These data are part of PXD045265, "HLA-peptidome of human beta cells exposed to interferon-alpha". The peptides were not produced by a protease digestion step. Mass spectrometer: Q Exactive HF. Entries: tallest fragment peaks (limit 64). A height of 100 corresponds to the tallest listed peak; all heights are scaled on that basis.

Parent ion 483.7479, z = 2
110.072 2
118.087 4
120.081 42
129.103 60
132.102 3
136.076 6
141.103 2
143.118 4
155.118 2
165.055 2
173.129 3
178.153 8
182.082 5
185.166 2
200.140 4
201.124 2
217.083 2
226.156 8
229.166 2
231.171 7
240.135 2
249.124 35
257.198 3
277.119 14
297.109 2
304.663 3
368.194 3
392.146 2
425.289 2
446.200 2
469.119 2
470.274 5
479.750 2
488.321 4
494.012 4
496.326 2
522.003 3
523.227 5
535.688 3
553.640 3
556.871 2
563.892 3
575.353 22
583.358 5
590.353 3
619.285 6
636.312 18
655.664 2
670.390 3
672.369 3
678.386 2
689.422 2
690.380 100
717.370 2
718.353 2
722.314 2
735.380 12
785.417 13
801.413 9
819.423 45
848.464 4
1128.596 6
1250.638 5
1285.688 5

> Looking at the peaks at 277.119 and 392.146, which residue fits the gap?
The residue mass of aspartate (D) is 115.027, which matches the gap of 115.027.

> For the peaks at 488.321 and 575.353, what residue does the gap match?
The distance between the peaks is 87.032, which fits the residue mass of serine (S), 87.032.

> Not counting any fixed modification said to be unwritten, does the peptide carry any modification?
None to report.

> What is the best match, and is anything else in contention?
FEDSSRII
Confidence: 0.99

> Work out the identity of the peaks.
[(120.081, "Imm-F"), (132.102, "y1"), (249.124, "a2"), (277.119, "b2"), (392.146, "b3"), (446.200, "int. DSSR"), (488.321, "y4"), (575.353, "y5"), (672.369, "y6-H2O"), (690.380, "y6"), (722.314, "b6"), (801.413, "y7-H2O"), (819.423, "y7")]

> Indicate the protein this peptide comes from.
Ubiquitin-protein ligase E3C (UBE3C, Q15386), residues 490 to 497.

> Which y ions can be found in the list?
y1, y4, y5, y6 and y7.

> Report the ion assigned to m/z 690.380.
Identity of m/z 690.380: y6 - the last 6 residues (DSSRII), charge 1+.

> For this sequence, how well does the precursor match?
From the calculated m/z, 483.7482, an error of -0.6 ppm follows.